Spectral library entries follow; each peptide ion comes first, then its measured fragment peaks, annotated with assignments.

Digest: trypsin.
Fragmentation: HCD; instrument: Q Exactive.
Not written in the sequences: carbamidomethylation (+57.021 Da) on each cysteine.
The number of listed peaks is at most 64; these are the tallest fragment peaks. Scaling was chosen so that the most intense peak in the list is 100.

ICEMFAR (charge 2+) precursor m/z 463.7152
[69.071,5]
[70.029,3]
[70.066,11]
[72.081,34]
[74.061,5]
[84.045,6] (imm E-H2O)
[84.081,5]
[86.097,100] (imm L/I)
[86.102,1]
[87.056,4]
[88.040,15]
[96.907,1]
[101.071,1]
[102.055,4] (imm E)
[110.072,2]
[120.081,9] (imm F)
[129.102,8]
[130.086,1]
[131.118,9]
[133.043,3] (imm C(cam))
[136.076,15]
[142.122,1]
[143.118,4]
[147.113,3]
[157.108,1] (y(1)-H2O)
[157.133,2]
[158.092,4] (y(1)-NH3)
[169.061,1]
[173.129,9]
[175.119,22] (y(1))
[183.113,1]
[185.165,1]
[187.107,4]
[187.144,9]
[201.123,2]
[202.081,1]
[215.138,3]
[229.130,1] (y(2)-NH3)
[244.165,3]
[246.127,3] (a(2))
[246.156,4] (y(2))
[257.094,3]
[266.076,1]
[271.175,1]
[273.119,1]
[274.120,4] (b(2))
[288.203,7]
[317.192,4]
[360.030,1]
[374.167,3]
[393.223,3] (y(3))
[415.197,1]
[431.235,6]
[432.220,4]
[451.268,7]
[502.274,12]
[503.260,7]
[524.266,6] (y(4))
[601.341,6]
[602.335,3]
[614.327,4]
[653.306,11] (y(5))
[657.315,1]
[813.336,1] (y(6))
Probability correct: 0.99

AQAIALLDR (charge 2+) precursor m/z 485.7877
[70.066,73]
[72.081,46]
[74.061,29]
[84.045,17] (imm Q-NH3)
[84.081,28]
[86.097,100] (imm L/I)
[87.056,4]
[89.071,15]
[96.902,3]
[101.071,9] (imm Q)
[102.055,10]
[104.053,11]
[110.071,6]
[112.087,3] (imm R-NH3)
[115.087,11]
[120.081,38]
[127.086,6]
[129.102,36]
[136.076,28]
[143.118,14]
[145.097,4]
[147.112,3]
[155.081,5]
[157.134,13]
[158.092,6] (y(1)-NH3)
[159.076,5]
[171.113,9]
[173.092,5]
[173.128,4]
[175.119,30] (y(1))
[183.076,17] (b(2)-NH3)
[183.149,12]
[185.128,8]
[187.144,6]
[197.128,7]
[199.181,4]
[200.103,25] (b(2))
[201.123,5]
[211.144,7]
[215.138,6]
[221.128,19]
[226.118,7]
[231.097,4]
[242.149,10]
[260.142,3]
[271.140,15] (b(3))
[294.181,4] (y(5) 2+)
[302.134,5]
[312.190,5]
[403.229,6] (y(3))
[409.220,8]
[446.235,6]
[511.273,5]
[511.772,6]
[516.310,5] (y(4))
[524.245,11]
[559.321,3]
[587.351,15] (y(5))
[595.286,7]
[614.867,4]
[630.355,5]
[696.334,4]
[700.438,7] (y(6))
[771.470,12] (y(7))
Probability correct: 0.99

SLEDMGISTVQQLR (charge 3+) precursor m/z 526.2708
[110.071,15]
[113.071,3]
[116.070,6]
[120.081,68]
[129.102,19]
[131.081,6]
[136.076,52]
[141.066,9]
[143.118,11]
[147.113,6]
[157.133,7]
[158.092,6] (y(1)-NH3)
[159.076,8]
[169.134,5]
[171.076,6]
[173.128,100] (a(2))
[175.119,45] (y(1))
[183.113,7] (b(2)-H2O)
[183.149,6]
[185.165,5]
[199.180,9]
[201.123,35] (b(2))
[207.112,16]
[212.104,6]
[213.086,6]
[215.137,10] (internal LE-CO)
[228.134,5] (internal VQ)
[233.166,6]
[235.107,6]
[235.144,6]
[240.097,4]
[243.134,7] (internal LE)
[244.165,7]
[245.077,9] (internal ED)
[249.160,6]
[258.144,3] (internal GIS)
[288.202,11] (y(2))
[292.130,6]
[300.156,8]
[304.096,8] (internal DMG)
[314.207,6]
[338.183,3]
[358.106,6]
[391.195,7]
[415.127,6]
[416.261,16] (y(3))
[427.184,3] (b(4)-H2O)
[433.138,7] (internal EDMG)
[508.288,17]
[518.230,6]
[532.264,3]
[544.320,52] (y(4))
[591.308,6]
[633.258,9] (b(6))
[643.388,18] (y(5))
[662.341,8]
[694.354,19]
[744.433,13] (y(6))
[745.447,5]
[795.445,17]
[831.467,26] (y(7))
[842.427,7]
[928.449,9]
[929.455,13]
Probability correct: 0.99